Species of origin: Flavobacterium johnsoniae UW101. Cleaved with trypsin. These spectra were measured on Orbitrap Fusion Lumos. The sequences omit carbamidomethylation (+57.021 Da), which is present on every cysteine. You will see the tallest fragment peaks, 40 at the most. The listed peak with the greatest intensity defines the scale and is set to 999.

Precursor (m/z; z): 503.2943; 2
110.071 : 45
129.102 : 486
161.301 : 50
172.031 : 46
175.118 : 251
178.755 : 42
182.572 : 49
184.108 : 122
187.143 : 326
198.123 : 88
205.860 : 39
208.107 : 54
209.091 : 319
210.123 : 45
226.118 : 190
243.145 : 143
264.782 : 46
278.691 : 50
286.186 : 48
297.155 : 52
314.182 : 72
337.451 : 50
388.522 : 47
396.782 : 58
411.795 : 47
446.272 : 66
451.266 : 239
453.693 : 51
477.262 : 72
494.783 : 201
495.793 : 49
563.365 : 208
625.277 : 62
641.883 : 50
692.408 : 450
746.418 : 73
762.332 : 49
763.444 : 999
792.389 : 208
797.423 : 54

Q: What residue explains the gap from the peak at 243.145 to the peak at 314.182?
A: With a residue mass of 71.037, alanine (A) matches the gap of 71.037.

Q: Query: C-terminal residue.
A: Arginine (R).

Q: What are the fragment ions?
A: y1 = 175.118, b2-NH3 = 226.118, b2 = 243.145, a3 = 286.186, b3-NH3 = 297.155, b3 = 314.182, y7²⁺ = 446.272, prec-NH3²⁺ = 494.783, y4 = 563.365, y5 = 692.408, y6-NH3 = 746.418, y6 = 763.444

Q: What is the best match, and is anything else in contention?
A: NKAEFIKR
Estimated confidence: secure, 99%

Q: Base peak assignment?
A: Identity of m/z 763.444: y6 - the last 6 residues (AEFIKR), charge 1+.

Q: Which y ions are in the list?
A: y1, y4, y5, y6 and y7.

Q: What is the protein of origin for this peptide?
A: Uncharacterized protein (Fjoh_0998, A5FL81), residues 64 to 71.

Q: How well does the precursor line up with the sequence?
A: The calculated m/z comes out at 503.2956, for an error of -2.6 ppm.